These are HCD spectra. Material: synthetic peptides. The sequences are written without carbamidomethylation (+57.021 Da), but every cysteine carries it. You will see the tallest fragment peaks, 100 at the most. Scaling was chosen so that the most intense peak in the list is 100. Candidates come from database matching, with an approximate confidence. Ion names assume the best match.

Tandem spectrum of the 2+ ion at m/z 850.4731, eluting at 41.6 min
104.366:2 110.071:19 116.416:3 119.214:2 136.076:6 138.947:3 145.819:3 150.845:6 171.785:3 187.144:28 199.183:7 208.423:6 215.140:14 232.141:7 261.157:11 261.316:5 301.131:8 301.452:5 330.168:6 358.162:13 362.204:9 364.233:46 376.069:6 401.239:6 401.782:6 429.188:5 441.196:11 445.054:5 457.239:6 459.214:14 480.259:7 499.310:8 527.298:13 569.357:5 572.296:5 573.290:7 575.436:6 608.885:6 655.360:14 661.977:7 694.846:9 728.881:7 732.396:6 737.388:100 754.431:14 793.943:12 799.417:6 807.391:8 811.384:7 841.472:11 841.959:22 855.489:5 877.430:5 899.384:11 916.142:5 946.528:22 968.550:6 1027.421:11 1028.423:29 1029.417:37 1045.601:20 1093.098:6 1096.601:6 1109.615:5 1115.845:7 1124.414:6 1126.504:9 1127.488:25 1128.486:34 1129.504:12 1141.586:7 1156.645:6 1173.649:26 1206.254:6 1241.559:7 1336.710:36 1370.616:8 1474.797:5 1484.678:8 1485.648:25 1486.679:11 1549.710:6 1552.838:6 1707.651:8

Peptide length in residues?
It has 15 residues.

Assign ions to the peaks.
immonium H 110.071
immonium Y 136.076
int. TL-28 187.144
a2 199.183
int. TL 215.140
y3 261.157
int. HY 301.131
y4 362.204
b3 364.233
int. HYQ 429.188
b4 527.298
b5 655.360
y13-17^2+ 728.881
y7 732.396
y13^2+ 737.388
b6 754.431
y14^2+ 793.943
precursor-18^2+ 841.472
precursor-17^2+ 841.959
b7 855.489
y9 946.528
b8 968.550
y10 1045.601
b9 1096.601
y11 1173.649
y12 1336.710

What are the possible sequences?
* ILHYQVTLQELTGGK (0.99)

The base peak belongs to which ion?
m/z 737.388: y13^2+, the last 13 residues (HYQVTLQELTGGK), charge 2+.